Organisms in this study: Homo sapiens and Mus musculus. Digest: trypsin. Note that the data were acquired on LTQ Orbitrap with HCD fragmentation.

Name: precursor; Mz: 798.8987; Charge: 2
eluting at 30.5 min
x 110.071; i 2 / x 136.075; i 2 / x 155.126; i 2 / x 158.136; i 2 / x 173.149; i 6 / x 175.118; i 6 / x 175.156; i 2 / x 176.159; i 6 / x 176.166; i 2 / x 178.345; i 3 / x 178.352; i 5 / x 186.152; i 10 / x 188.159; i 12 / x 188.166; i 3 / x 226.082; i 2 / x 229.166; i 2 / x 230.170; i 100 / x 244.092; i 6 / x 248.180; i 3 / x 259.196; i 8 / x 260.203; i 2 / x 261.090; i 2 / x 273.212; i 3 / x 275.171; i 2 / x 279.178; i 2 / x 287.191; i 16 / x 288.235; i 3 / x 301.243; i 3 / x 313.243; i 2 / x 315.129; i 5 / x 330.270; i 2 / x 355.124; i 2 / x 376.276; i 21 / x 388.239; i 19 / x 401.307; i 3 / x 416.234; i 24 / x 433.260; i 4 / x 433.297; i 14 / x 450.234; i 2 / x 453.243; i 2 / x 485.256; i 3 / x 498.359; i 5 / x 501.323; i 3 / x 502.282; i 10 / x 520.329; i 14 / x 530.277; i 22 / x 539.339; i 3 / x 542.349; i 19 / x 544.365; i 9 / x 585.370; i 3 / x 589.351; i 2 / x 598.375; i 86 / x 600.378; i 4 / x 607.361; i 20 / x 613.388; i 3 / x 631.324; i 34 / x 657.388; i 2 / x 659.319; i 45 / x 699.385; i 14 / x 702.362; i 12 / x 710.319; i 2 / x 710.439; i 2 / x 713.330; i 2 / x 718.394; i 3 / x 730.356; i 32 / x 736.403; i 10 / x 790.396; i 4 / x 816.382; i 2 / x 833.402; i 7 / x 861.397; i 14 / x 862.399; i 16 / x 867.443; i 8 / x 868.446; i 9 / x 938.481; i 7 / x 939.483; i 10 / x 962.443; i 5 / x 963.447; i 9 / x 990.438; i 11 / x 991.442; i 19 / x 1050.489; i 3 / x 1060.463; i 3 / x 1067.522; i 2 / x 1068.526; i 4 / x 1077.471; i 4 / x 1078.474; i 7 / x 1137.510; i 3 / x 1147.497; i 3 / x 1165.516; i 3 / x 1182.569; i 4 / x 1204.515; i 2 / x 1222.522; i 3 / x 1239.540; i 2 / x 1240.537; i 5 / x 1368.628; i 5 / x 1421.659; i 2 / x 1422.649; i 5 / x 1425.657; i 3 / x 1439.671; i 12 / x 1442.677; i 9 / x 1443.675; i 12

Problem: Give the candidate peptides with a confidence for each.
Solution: [TMT6plex]-GENEAMESSGK[TMT6plex] (prob. 99%)

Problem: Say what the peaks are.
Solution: 230.170 -> intact tag, 259.196 -> a1, 287.191 -> b1, 315.129 -> internal-NEA, 376.276 -> y1, 388.239 -> a2, 416.234 -> b2, 433.297 -> y2, 502.282 -> a3, 520.329 -> y3, 530.277 -> b3, 589.351 -> y4-H2O, 607.361 -> y4, 631.324 -> a4, 659.319 -> b4, 702.362 -> a5, 713.330 -> b5-NH3, 718.394 -> y5-H2O, 730.356 -> b5, 736.403 -> y5, 833.402 -> a6, 861.397 -> b6, 867.443 -> y6, 938.481 -> y7, 962.443 -> a7, 990.438 -> b7, 1050.489 -> y8-NH3, 1067.522 -> y8, 1077.471 -> b8

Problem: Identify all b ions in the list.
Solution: b1, b2, b3, b4, b5, b6, b7 and b8.

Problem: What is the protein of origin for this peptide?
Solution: CCR4-NOT transcription complex subunit 10 (CNOT10, Q9H9A5, Homo sapiens), residues 618 to 628; the same sequence is also encoded elsewhere (other genes: 1).